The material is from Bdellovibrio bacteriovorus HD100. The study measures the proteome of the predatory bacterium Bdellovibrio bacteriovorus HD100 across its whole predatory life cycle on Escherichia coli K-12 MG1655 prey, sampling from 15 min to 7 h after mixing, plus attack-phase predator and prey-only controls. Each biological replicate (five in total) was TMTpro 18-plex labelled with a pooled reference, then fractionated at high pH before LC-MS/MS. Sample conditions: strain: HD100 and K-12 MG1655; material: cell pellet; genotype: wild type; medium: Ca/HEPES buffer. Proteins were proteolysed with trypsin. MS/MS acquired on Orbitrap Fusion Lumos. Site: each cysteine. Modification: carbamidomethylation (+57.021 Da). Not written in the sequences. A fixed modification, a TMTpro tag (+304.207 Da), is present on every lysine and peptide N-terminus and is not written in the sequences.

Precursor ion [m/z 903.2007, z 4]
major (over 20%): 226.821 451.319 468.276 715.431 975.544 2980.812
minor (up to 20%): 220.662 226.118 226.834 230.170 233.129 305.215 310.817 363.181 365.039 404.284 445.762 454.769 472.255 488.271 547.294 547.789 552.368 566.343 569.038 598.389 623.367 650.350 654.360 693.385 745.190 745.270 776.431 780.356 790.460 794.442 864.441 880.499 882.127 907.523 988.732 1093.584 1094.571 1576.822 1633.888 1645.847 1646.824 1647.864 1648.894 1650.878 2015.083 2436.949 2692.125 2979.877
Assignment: YPQTLEGLTTADPNCSNWGPQPYYTK (90%)
Chemical formula: C150[13C]14H243N35[15N]4O50S | Monoisotopic mass: 3608.7743 Da | Bonds covered: 9 of 25 | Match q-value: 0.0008 | Protein match: Type II secretion system core protein G (Bd1591, Q6MMN5) | Organism: Bdellovibrio bacteriovorus
What each peak is: 305.215 whole tag, 451.319 y1, 468.276 b1, 488.271 y5^2, 552.368 y2, 693.385 b3, 715.431 y3, 776.431 b4-H2O, 794.442 b4, 907.523 b5, 975.544 y5, 1093.584 b7, 1576.822 b12-H2O